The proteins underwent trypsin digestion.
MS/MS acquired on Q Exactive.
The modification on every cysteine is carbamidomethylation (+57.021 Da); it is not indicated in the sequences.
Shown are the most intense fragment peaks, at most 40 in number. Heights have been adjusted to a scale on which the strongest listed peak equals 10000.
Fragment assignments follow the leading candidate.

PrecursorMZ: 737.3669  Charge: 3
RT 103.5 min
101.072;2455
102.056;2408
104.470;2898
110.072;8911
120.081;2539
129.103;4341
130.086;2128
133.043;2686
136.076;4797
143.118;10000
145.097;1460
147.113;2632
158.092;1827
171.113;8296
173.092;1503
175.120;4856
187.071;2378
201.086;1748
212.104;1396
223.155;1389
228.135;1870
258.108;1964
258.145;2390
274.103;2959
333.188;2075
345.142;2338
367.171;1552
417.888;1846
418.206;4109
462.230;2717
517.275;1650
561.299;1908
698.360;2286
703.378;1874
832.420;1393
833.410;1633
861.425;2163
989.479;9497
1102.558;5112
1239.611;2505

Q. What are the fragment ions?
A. 101.072 is imm. Q | 102.056 is imm. E | 110.072 is imm. H | 136.076 is imm. Y | 143.118 is a2 | 158.092 is y1-NH3 | 171.113 is b2 | 173.092 is int EA-CO | 175.120 is y1 | 187.071 is int GE | 201.086 is int EA | 228.135 is int GGI | 258.108 is int GEA | 258.145 is b3 | 274.103 is int SGE | 333.188 is y3 | 345.142 is int ASGE | 367.171 is int TQH | 462.230 is y4 | 561.299 is y5 | 698.360 is y6 | 861.425 is y7 | 989.479 is y9 | 1102.558 is y10 | 1239.611 is y11

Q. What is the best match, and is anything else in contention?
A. {"VASGEAGGITQHIGAYHVETGR": 0.99}
Probably co-isolated: MSCLM(+15.99)ESVVGGER [z=2] - 418.206 is y4 | 517.275 is y5 | 703.378 is y7 | 832.420 is y8